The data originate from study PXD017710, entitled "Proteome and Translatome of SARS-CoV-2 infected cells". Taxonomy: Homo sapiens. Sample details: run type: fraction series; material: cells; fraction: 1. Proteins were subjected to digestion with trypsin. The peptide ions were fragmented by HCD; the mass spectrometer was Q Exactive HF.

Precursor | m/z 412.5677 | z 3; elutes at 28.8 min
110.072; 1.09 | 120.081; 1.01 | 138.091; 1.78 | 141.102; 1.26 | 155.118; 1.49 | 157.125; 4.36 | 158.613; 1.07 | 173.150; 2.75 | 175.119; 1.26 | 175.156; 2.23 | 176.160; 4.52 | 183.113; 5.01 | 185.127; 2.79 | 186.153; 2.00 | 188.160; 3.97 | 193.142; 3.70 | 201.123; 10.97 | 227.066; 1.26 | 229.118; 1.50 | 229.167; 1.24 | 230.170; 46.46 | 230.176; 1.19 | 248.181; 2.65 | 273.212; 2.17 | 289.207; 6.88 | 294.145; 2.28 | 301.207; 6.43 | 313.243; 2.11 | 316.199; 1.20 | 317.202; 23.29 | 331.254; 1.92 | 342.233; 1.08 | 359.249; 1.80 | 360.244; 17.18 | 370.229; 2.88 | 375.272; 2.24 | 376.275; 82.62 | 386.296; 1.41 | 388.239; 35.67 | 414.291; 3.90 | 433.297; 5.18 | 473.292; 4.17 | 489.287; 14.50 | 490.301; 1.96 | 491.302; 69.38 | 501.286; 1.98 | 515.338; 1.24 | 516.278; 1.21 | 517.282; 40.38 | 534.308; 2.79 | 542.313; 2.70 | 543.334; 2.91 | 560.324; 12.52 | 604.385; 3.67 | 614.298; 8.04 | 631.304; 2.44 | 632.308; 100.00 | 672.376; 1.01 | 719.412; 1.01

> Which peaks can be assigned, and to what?
376.275 is y1; 491.302 is y2; 604.385 is y3; 719.412 is y4; 317.202 is b1; 388.239 is b2; 517.282 is b3; 632.308 is b4; 359.249 is y1-NH3; 473.292 is y2-H2O; 370.229 is b2-H2O; 614.298 is b4-H2O; 289.207 is a1; 360.244 is a2; 489.287 is a3; 201.123 is internal DL-CO; 229.118 is internal DL; 230.170 is cleaved tag

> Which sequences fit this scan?
(tmt)-SAEDLDK(tmt) (firm, 99%)

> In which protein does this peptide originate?
Glutathione S-transferase A1 (GSTA1, P08263), residues 37 to 43 (other genes whose proteins hold it: 2).

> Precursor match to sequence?
theoretical_mz=412.5676; error=+0.2 ppm.